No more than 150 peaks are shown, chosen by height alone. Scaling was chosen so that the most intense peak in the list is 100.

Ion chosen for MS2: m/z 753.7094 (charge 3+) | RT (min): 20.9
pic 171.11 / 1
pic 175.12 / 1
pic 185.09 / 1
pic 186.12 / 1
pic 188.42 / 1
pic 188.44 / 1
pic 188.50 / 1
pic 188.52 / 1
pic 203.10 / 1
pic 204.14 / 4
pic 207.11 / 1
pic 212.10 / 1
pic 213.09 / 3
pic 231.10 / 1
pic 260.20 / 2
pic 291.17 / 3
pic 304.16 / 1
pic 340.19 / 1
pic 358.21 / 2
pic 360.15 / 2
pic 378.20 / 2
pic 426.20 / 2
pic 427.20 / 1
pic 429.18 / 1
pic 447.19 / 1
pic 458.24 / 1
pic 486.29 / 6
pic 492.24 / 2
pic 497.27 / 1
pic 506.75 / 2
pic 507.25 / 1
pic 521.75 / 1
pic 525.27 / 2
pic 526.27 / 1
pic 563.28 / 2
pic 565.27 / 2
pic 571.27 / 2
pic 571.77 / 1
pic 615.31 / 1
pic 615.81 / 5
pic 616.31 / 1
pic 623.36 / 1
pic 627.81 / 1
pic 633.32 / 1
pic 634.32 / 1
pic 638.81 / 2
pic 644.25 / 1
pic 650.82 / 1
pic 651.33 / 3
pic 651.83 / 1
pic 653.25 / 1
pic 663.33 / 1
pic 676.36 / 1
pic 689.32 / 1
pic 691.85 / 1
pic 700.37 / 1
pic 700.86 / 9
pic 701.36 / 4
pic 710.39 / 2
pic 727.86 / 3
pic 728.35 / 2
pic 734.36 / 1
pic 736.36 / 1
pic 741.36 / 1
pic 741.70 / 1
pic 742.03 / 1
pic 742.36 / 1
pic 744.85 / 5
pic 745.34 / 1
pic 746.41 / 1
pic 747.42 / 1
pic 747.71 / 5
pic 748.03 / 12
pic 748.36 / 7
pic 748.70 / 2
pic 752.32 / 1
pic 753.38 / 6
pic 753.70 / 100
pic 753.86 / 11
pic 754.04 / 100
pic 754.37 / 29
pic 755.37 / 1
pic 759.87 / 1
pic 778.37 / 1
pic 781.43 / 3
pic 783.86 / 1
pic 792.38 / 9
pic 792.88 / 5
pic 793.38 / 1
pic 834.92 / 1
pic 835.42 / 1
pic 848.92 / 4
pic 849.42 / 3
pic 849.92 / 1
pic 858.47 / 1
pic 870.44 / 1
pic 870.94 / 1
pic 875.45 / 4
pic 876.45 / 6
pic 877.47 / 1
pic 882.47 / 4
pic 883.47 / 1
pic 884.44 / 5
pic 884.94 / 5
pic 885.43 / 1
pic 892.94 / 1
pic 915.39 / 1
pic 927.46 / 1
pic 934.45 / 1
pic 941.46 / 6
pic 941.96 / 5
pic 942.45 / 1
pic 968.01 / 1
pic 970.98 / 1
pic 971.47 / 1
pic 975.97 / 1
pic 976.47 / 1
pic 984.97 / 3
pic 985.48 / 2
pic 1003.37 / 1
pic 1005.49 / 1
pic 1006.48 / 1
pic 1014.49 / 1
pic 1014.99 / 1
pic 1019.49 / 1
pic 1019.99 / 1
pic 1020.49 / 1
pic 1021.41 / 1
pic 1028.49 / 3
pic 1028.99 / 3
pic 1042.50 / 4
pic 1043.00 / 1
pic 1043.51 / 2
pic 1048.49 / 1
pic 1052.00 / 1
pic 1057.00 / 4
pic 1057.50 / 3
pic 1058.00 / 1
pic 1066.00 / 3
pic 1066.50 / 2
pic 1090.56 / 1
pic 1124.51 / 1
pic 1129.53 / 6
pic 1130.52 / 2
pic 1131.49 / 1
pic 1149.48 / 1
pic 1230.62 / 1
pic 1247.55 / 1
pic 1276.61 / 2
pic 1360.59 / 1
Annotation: 204.14: y2 +GK, 291.17: y3 +S, 378.20: y4 +S, 492.24: y5 +N, 563.28: y6 +A, 676.36: y7 +I, 934.45: y9 +EE, 1005.49: y10 +A, 759.87: y14^2+, 1052.00: y19^2+, 741.36: b6, 506.75: b8^2+ +RD, 571.27: b9^2+ +E, 627.81: b10^2+ +L, 663.33: b11^2+ +A, 727.86: b12^2+ +E, 792.38: b13^2+ +E, 848.92: b14^2+ +I, 884.44: b15^2+ +A, 941.46: b16^2+ +N, 984.97: b17^2+ +S, 1028.49: b18^2+ +S, 1057.00: b19^2+ +G, 186.12: y2-18, 615.31: y12-18^2+, 1124.51: b9-17, 783.86: b13-17^2+, 975.97: b17-18^2+, 1019.49: b18-18^2+, 1048.49: b19-17^2+, 747.71: precursor-18^3+, 748.03: precursor-17^3+, 753.70: precursor^3+, 360.15: int ANSS, 507.25: b8^2+ isotope, 571.77: b9^2+ isotope, 728.35: b12^2+ isotope, 748.36: precursor-17^3+ isotope, 748.70: precursor-17^3+ 2nd isotope, 754.04: precursor^3+ isotope, 754.37: precursor^3+ 2nd isotope, 792.88: b13^2+ isotope, 793.38: b13^2+ 2nd isotope, 849.42: b14^2+ isotope, 849.92: b14^2+ 2nd isotope, 884.94: b15^2+ isotope, 941.96: b16^2+ isotope, 976.47: b17-18^2+ isotope, 985.48: b17^2+ isotope, 1019.99: b18-18^2+ isotope, 1020.49: b18-18^2+ 2nd isotope, 1028.99: b18^2+ isotope, 1057.50: b19^2+ isotope, 1058.00: b19^2+ 2nd isotope
Rank 1: RQAQQERDELAEEIANSSGK
Est. probability: 99%
Mods: none
Formula: C90H151N31O37
Theoretical neutral mass: 2258.0887 Da
Intensity explained: 68%
Source protein: Myosin-9 (MYH9, F6X485)
Residues: 1718-1737
Residues whose order the peaks leave open: Q2-E6, R7-D8

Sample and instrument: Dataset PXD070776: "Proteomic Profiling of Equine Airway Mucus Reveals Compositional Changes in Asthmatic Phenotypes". The sample was prepared from Equus caballus. Recorded for this sample: material: airway mucus from bronchoalveolar lavage fluid; extract: Alcian Blue precipitated mucus pellet, FASP tryptic digest. Digestion was done with trypsin. MS/MS on Q Exactive HF, fragmentation by HCD.